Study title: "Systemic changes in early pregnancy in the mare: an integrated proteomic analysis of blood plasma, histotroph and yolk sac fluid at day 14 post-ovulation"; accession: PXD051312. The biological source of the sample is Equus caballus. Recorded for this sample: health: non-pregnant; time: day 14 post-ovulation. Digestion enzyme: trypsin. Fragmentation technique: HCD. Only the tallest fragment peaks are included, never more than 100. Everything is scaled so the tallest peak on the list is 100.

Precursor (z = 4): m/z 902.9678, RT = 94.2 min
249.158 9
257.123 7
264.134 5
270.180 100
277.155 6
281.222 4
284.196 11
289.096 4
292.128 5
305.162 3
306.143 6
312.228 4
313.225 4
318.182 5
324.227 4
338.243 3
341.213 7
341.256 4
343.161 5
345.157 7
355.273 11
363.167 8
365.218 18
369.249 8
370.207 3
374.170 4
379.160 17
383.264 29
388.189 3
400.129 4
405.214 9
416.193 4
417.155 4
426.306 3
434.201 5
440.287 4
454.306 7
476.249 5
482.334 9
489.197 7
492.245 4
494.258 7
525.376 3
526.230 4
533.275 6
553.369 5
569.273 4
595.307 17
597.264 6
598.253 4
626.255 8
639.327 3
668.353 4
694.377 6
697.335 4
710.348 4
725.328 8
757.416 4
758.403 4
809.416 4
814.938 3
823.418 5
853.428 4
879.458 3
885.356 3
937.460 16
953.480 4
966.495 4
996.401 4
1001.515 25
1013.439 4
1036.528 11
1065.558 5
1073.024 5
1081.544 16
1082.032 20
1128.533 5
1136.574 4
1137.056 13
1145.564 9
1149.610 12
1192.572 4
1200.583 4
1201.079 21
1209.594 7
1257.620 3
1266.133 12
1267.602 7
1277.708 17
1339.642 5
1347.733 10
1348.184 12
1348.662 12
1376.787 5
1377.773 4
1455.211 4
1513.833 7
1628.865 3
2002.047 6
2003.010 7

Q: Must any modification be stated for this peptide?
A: Yes, it has carbamidomethylation on C14.

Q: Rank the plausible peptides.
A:
1. GLVLVAFSQYLQQC[Carbamidomethyl]PFEDHVKLVNEVTEFAK | 0.99

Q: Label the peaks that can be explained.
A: {"b3": 270.180, "b4": 383.264, "y17^2": 1001.515, "y20-NH3^2": 1201.079, "y3": 365.218, "y11": 1277.708, "internal SQY": 379.160, "y5": 595.307, "y8": 937.460, "y19-NH3^2": 1137.056, "y10": 1149.610, "y21^2": 1266.133, "y9": 1036.528, "internal LVA": 284.196, "a4": 355.273, "internal QYL": 405.214, "y19^2": 1145.564, "internal YL-CO": 249.158, "b5": 482.334, "internal PFEDHV": 725.328, "internal PFEDH": 626.255, "internal FSQ": 363.167, "internal QQ": 257.123, "y20^2": 1209.594, "y4": 494.258, "y13": 1513.833, "internal FSQ-H2O": 345.157, "internal PFED": 489.197, "y6": 694.377, "internal QYLQ": 533.275, "internal AFS": 306.143, "internal YL": 277.155, "b6": 553.369, "internal VNE": 343.161, "y18-NH3^2": 1073.024, "y7": 823.418, "internal VAF": 318.182, "y4-H2O": 476.249, "internal AFSQ": 434.201, "y12": 1376.787, "internal QY": 292.128, "internal QY-CO": 264.134, "internal PFE": 374.170, "internal SQYL": 492.245, "internal QC[Carbamidomethyl]": 289.096, "internal VLV": 312.228, "internal QQC[Carbamidomethyl]": 417.155, "y20-H2O^2": 1200.583, "y13^2": 757.416, "internal FSQY": 526.230, "internal VKL": 341.256, "y24^2": 1455.211, "a6": 525.376, "y14": 1628.865, "y21-NH3^2": 1257.620, "internal LQQ": 370.207, "y14^2": 814.938, "y15^2": 879.458}

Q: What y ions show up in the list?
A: y3, y4, y5, y6, y7, y8, y9, y10, y11, y12, y13, y14, y15, y17, y19, y20, y21 and y24.

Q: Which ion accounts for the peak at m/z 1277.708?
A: m/z 1277.708 represents y11, namely the last 11 residues (KLVNEVTEFAK), charge 1+.

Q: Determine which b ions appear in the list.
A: b3, b4, b5 and b6.